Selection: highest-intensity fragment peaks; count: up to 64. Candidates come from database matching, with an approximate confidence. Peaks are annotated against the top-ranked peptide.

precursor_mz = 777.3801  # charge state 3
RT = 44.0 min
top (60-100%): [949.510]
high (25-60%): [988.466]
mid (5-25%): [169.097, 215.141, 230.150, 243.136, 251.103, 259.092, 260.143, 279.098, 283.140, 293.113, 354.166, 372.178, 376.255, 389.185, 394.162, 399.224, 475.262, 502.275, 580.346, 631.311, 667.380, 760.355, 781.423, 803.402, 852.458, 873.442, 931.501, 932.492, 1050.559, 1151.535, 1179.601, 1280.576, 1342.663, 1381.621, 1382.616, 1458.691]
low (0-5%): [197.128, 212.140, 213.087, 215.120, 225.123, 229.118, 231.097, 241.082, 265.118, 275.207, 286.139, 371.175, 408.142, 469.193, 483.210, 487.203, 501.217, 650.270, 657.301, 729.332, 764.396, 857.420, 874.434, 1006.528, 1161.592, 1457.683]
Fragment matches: y2 (275.207) | y3 (376.255) | y5 (580.346) | y6 (667.380) | y7 (781.423) | y8 (852.458) | y9 (949.510) | y9^2 (475.262) | y10 (1050.559) | y11 (1179.601) | y12 (1342.663) | y13 (1457.683) | b2 (260.143) | b3 (389.185) | b4 (502.275) | b5 (631.311) | b6 (760.355) | b7 (873.442) | b8 (988.466) | b9 (1151.535) | b10 (1280.576) | b11 (1381.621) | y7-17 (764.396) | y9-18 (931.501) | y9-17 (932.492) | y11-18 (1161.592) | b3-18 (371.175) | int PA (169.097) | int TK-18 (212.140) | int ET-18 (213.087) | int EL-28 (215.141) | int EL-18 (225.123) | int LD (229.118) | int TK (230.150) | int ET (231.097) | int EE-18 (241.082) | int EL (243.136) | int DY-28 (251.103) | int EE (259.092) | int YE-28 (265.118) | int DY (279.098) | int PAN (283.140) | int YE (293.113) | int ELE-18 (354.166) | int ELE (372.178) | int YET (394.162) | int DYE (408.142) | int EELD (487.203) | int ELEE (501.217) | b11 M+1 (1382.616) | y13 M+1 (1458.691)
Match: MKELEELDYETPANSGFTKK (0.99)
Modified residues: none
Molecular formula: C102H160N24O36S
Monoisotopic mass: 2329.1148 Da
Precursor mass error: +1.6 ppm
Intensity explained: 90%
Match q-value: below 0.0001
Protein match: 30S ribosomal protein S2 (rpsB, A0ACD4B1K3)

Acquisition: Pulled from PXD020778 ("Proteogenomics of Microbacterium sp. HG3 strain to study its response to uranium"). The sample comes from Microbacterium sp. The study examines the proteome of Microbacterium sp. HG3 exposed to 10 µM uranyl nitrate compared with unexposed control cultures. Samples were taken 30 min, 4 h and 24 h after exposure, and spectra were searched against a protein database derived from the strain's complete genome. Conditions of this sample: strain: HG3. For digestion, trypsin was used. Spectrometer: Q Exactive HF.